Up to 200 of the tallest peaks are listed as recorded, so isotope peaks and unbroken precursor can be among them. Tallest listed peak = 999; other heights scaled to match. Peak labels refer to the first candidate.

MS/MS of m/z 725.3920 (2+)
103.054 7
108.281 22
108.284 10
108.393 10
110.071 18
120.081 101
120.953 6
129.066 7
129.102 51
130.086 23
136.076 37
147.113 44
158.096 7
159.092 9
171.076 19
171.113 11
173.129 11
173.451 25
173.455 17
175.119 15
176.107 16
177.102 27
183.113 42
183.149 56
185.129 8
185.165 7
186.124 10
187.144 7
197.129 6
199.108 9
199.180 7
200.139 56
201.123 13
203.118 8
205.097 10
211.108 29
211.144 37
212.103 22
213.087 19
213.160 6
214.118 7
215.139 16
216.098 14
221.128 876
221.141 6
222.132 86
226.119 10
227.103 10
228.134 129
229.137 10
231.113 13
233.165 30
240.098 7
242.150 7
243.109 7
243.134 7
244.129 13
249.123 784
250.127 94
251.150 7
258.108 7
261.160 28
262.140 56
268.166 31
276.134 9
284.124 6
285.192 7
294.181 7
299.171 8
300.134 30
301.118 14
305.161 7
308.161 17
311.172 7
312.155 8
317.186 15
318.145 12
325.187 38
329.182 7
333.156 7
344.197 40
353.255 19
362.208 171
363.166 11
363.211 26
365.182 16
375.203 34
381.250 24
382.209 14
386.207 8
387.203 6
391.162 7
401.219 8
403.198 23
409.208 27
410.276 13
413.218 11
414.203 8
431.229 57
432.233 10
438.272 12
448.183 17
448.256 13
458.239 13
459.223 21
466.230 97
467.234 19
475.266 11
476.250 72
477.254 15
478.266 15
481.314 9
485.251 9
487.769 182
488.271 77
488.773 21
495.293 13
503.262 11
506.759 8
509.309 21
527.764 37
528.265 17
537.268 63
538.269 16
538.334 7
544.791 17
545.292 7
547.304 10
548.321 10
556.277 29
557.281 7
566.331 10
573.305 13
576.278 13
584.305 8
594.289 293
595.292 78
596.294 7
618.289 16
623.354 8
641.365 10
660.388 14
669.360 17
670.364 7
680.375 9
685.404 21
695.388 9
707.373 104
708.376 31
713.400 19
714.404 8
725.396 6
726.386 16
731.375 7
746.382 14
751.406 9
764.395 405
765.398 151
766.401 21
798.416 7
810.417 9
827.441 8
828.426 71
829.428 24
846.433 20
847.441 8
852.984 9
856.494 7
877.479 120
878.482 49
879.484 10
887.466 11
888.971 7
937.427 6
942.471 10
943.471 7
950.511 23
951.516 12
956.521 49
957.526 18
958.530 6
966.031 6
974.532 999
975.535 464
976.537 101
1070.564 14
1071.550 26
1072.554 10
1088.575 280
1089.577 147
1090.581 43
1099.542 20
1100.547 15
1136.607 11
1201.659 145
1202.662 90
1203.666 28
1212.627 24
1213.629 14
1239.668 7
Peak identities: 974.532 = y10 | 221.128 = a2 | 249.123 = b2 | 975.535 = y10 isotope | 764.395 = y8 | 594.289 = y6 | 1088.575 = y11 | 487.769 = y10++ | 362.208 = b3 | 765.398 = y8 isotope | 1089.577 = y11 isotope | 1201.659 = y12 | 228.134 = internal LN | 877.479 = y9 | 707.373 = y7 | 120.081 = F immonium | 976.537 = y10 2nd isotope | 466.230 = y4 | 250.127 = b2 isotope | 1202.662 = y12 isotope | 222.132 = a2 isotope | 595.292 = y6 isotope | 488.271 = y10++ isotope | 476.250 = b4 | 537.268 = y5 | 183.149 = internal PL-CO | 262.140 = y2 | 200.139 = internal LN-CO | 129.102 = y1-H2O | 956.521 = y10-H2O | 878.482 = y9 isotope | 147.113 = y1 | 1090.581 = y11 2nd isotope | 344.197 = b3-H2O | 325.187 = internal LNP | 211.144 = internal PL | 375.203 = internal FLN | 268.166 = internal PLG | 708.376 = y7 isotope | 233.165 = internal FL-CO | 556.277 = b5-NH3 | 1203.666 = y12 2nd isotope | 261.160 = internal FL | 409.208 = y3 | 177.102 = internal GF-CO | 1071.550 = y11-NH3 | 363.211 = b3 isotope | 381.250 = internal PLGL | 130.086 = y1-NH3 | 212.103 = internal NP | 459.223 = b4-NH3 | 766.401 = y8 2nd isotope | 509.309 = internal PLGLGA | 488.773 = y10++ 2nd isotope | 467.234 = y4 isotope | 957.526 = y10-H2O isotope | 544.791 = y11++ | 669.360 = b6-NH3 | 538.269 = y5 isotope | 477.254 = b4 isotope | 746.382 = y8-H2O | 382.209 = internal NPLG | 1070.564 = y11-H2O | 448.256 = a4 | 244.129 = y2-H2O | 573.305 = b5 | 458.239 = b4-H2O | 576.278 = y6-H2O | 231.113 = b2-H2O | 438.272 = internal LNPL | 171.113 = internal LG | 879.484 = y9 2nd isotope | 1072.554 = y11-NH3 isotope | 229.137 = internal LN isotope | 205.097 = internal GF | 276.134 = internal AGF | 299.171 = internal GLGA | 333.156 = internal GAGF | 391.162 = internal AGFD | 856.494 = b8 | 596.294 = y6 2nd isotope | 545.292 = y11++ isotope | 129.066 = internal GA | 242.150 = internal LGA | 557.281 = b5-NH3 isotope | 670.364 = b6-NH3 isotope | 725.396 = p++ | 958.530 = y10-H2O 2nd isotope
Putative peptide: TFLNPLGLGAGFDK [very high, 99%]
Calculated monoisotopic mass: 1448.7664 Da
Intensity explained: 83%
Cleavages seen: 12 of 13
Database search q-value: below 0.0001

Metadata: Species in the dataset: Sulfurospirillum multivorans and Sulfurospirillum cavolei NBRC 109482. The sample: material: cells; extract: crude extract, short SDS gel cleanup. Proteins were proteolysed with trypsin. Instrument = Orbitrap Fusion; fragmentation = HCD.